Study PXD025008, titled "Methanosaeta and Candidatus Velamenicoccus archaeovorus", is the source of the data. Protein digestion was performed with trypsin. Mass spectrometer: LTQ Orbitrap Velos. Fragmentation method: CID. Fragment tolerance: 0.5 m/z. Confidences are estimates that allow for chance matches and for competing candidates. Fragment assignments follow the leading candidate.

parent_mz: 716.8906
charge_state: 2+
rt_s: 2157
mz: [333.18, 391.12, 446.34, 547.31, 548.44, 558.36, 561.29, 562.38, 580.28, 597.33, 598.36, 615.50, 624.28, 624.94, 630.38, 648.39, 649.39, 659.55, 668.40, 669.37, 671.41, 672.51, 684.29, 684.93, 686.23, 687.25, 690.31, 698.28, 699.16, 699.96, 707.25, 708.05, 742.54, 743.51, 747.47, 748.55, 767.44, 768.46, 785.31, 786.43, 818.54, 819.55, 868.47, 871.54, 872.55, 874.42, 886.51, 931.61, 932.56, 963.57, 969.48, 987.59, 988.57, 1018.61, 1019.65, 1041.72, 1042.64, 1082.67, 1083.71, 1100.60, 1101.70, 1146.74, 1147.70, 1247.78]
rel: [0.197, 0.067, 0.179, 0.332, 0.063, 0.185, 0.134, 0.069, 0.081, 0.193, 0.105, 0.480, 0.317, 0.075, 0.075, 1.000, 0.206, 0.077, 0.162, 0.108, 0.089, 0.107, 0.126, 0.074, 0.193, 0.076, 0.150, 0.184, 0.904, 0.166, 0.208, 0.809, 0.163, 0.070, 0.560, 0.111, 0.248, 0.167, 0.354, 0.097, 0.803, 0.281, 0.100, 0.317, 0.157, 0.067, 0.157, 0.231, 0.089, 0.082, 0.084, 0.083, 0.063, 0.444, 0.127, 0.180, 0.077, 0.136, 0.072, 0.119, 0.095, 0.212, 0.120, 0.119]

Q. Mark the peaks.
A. 333.18 y3 | 446.34 y4 | 547.31 y5 | 648.39 y6 | 747.47 y7 | 818.54 y8 | 931.61 y9 | 1018.61 y10 | 1146.74 y11 | 1247.78 y12 | 624.28 y12++ | 686.23 b7 | 785.31 b8 | 886.51 b9 | 987.59 b10 | 1100.60 b11 | 630.38 y6-H2O | 597.33 b6-H2O | 668.40 b7-H2O | 767.44 b8-H2O | 868.47 b9-H2O | 969.48 b10-H2O | 1082.67 b11-H2O | 615.50 b6 or y12-H2O++ | 708.05 parent-H2O++ | 548.44 y5 isotope | 649.39 y6 isotope | 687.25 b7 isotope | 748.55 y7 isotope | 786.43 b8 isotope | 819.55 y8 isotope | 932.56 y9 isotope | 988.57 b10 isotope | 1019.65 y10 isotope | 1101.70 b11 isotope | 1147.70 y11 isotope

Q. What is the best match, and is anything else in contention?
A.
  GQTQSLAVTTLGTR: 99%

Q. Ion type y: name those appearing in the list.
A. y3, y4, y5, y6, y7, y8, y9, y10, y11 and y12.

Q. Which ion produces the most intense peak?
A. The m/z 648.39 peak is y6, meaning the last 6 residues (TTLGTR), charge 1+.

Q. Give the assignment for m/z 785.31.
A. m/z 785.31: b8, the first 8 residues (GQTQSLAV), charge 1+.

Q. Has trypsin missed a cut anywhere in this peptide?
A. There are none.